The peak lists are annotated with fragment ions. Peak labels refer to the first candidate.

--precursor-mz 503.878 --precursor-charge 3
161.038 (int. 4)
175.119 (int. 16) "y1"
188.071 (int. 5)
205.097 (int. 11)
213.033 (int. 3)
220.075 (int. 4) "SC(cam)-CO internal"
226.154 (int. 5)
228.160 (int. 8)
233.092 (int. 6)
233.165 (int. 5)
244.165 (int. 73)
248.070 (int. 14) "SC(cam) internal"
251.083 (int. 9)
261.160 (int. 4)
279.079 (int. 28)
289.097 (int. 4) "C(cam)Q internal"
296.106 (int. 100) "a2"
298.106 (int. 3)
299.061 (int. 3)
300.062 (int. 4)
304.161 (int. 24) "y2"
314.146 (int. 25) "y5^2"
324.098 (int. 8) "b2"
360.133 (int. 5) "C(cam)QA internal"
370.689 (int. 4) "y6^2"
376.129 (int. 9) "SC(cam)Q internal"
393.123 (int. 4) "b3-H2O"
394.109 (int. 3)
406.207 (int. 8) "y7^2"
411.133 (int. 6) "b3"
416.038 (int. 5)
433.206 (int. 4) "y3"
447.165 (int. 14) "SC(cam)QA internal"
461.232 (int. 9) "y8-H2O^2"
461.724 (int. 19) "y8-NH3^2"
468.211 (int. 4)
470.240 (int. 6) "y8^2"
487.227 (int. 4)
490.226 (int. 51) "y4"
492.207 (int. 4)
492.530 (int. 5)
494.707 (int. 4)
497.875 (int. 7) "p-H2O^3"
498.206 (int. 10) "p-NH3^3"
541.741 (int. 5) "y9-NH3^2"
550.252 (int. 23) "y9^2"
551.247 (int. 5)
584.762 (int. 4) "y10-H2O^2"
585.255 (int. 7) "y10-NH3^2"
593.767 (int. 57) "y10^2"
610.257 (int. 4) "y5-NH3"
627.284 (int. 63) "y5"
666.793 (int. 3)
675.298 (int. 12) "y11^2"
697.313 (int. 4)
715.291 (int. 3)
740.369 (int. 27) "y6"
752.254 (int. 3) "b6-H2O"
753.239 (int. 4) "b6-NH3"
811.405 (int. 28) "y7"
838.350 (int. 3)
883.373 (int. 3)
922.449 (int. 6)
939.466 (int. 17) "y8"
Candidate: C(cam)YSC(cam)QALHGEER (99%)
Modified residues: carbamidomethylation on C1 and carbamidomethylation on C4
Chemical formula: C60H92N20O22S2
Explained intensity: 72%
Observed mass: 1508.612 Da
Order taken from the database: none

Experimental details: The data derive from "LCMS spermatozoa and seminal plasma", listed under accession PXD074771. Species of origin: Equus caballus. Enzyme: trypsin. Instrument = Q Exactive HF; fragmentation = HCD.